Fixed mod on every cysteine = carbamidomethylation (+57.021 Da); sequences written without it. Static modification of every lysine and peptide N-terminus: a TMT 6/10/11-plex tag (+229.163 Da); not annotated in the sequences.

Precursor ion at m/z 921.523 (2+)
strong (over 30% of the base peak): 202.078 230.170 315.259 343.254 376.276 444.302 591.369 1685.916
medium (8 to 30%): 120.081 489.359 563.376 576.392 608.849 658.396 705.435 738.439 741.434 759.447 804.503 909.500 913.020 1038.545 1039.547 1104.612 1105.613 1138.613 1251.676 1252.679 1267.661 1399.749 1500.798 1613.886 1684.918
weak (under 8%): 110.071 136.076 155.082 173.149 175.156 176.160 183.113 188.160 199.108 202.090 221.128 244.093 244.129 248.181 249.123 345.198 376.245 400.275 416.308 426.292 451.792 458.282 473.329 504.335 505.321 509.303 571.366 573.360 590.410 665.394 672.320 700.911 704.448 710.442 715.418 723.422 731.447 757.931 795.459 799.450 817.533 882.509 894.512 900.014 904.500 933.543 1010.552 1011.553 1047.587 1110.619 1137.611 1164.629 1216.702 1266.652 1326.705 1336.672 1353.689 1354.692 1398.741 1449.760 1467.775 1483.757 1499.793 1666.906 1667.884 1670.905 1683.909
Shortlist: {"ITFFGNEVESIK": "secure, 99%"}
Modifications: only the fixed ones
Formula: C80[13C]8H138N16[15N]2O24
Bond coverage: 11 of 11
Measured neutral mass: 1841.031 Da
Order not fixed by the main ion series: none
Marked peaks: 120.081 (imm F), 221.128 (internal TF-28), 230.170 (cleaved tag), 244.093 (internal NE), 249.123 (internal TF), 315.259 (a1), 343.254 (b1), 376.276 (y1), 416.308 (a2), 426.292 (b2-18), 444.302 (b2), 489.359 (y2), 563.376 (a3), 573.360 (b3-18), 576.392 (y3), 591.369 (b3), 705.435 (y4), 710.442 (a4), 738.439 (b4), 795.459 (b5), 804.503 (y5), 909.500 (b6), 933.543 (y6), 1010.552 (a7), 1011.553 (a7 M+1), 1038.545 (b7), 1039.547 (b7 M+1), 1047.587 (y7), 1104.612 (y8), 1105.613 (y8 M+1), 1137.611 (b8), 1251.676 (y9), 1266.652 (b9), 1336.672 (b10-17), 1353.689 (b10), 1354.692 (b10 M+1), 1398.741 (y10), 1499.793 (y11)

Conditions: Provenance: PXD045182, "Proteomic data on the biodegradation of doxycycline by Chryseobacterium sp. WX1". Organism(s): Chryseobacterium sp. P567. For digestion, trypsin was used. Fragmentation: HCD; instrument: Orbitrap Exploris 480.